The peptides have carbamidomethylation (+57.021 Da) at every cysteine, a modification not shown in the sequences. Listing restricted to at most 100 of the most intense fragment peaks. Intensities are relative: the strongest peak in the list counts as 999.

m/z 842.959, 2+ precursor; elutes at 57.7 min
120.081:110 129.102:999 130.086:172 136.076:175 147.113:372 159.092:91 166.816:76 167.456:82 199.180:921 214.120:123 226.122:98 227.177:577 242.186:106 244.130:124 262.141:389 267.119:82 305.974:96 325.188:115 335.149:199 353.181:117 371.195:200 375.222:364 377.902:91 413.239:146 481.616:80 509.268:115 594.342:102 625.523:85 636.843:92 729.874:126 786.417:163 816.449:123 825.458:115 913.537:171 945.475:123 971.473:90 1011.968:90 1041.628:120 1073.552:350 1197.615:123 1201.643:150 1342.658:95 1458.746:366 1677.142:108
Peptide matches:
1. IIADAKQEAQEILDK 0.99
Mods: none
Theoretical neutral mass: 1683.9043 Da
Share of listed intensity explained: 68%
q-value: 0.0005
From protein: V-type ATP synthase subunit E (atpE, Q184F0)
Residues: 11-25
Taxon: Clostridioides difficile
Measured neutral mass: 1683.903 Da
Order taken from the database: A3-D4, Q7-E8, A9-E11
Explained peaks:
| m/z | ion |
|---|---|
| 147.113 | y1 +K |
| 262.141 | y2 +D |
| 375.222 | y3 +L |
| 816.449 | y7 |
| 1073.552 | y9 +QE |
| 1201.643 | y10 +K |
| 636.843 | y11²⁺ +A |
| 1458.746 | y13 +AD |
| 729.874 | y13²⁺ |
| 786.417 | y14²⁺ +I |
| 227.177 | b2 +II |
| 413.239 | b4 +AD |
| 1197.615 | b11 |
| 129.102 | y1-H2O |
| 130.086 | y1-NH3 |
| 244.130 | y2-H2O |
| 199.180 | a2 |
| 353.181 | internal-QEI-H2O |
| 371.195 | internal-QEI |

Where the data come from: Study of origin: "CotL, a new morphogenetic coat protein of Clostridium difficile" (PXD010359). Organism: Clostridioides difficile 630. Recorded for this sample: strain: 630; material: spores; extract: total spore proteins, urea 8 M. Digestion protease: trypsin. The mass spectrometer used was Q Exactive HF, with HCD as the fragmentation method.